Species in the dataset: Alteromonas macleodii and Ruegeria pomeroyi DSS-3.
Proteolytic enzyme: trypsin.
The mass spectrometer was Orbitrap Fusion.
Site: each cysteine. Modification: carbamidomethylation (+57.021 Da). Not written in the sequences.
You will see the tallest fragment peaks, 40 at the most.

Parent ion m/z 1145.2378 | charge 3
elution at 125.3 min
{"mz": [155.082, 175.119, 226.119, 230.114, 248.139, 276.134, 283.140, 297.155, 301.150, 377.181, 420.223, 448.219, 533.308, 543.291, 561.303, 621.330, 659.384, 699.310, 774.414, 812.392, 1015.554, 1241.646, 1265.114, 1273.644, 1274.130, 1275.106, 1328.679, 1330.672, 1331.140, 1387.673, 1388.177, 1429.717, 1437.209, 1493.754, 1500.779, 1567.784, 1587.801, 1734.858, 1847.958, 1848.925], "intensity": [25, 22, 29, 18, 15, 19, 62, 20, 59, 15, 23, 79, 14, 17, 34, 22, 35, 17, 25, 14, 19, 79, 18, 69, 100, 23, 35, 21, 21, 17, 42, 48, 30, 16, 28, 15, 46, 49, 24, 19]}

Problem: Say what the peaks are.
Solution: y(1) +R (175.119) | y(5) (659.384) | y(8) +LQD (1015.554) | y(10) +PE (1241.646) | y(10)^2 (621.330) | y(11) +S (1328.679) | y(12) +T (1429.717) | y(13) +A (1500.779) | y(14) +S (1587.801) | y(15) +F (1734.858) | y(16) +I (1847.958) | y(22)^2 (1273.644) | y(24)^2 +NN (1387.673) | y(25)^2 +V (1437.209) | y(26)^2 +I (1493.754) | b(3) +ATQ (301.150) | b(4) +F (448.219) | b(5) +I (561.303) | b(7) +VN (774.414) | y(22)-NH3^2 (1265.114) | b(2)-H2O (155.082) | b(3)-H2O (283.140) | b(5)-H2O (543.291) | a(4) (420.223) | a(5) (533.308) | int PQ (226.119) | int TQ (230.114) | int QF-CO (248.139) | int QF (276.134) | int PQA (297.155) | int TQF (377.181) | int PQASWE (699.310) | y(24)^2 M+1 (1388.177)

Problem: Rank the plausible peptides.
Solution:
- ATQFIVNNPQASWEIFSATSPELQDELNKR - very high

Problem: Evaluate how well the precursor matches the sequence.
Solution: From the calculated m/z, 1145.2389, an error of -1.0 ppm follows.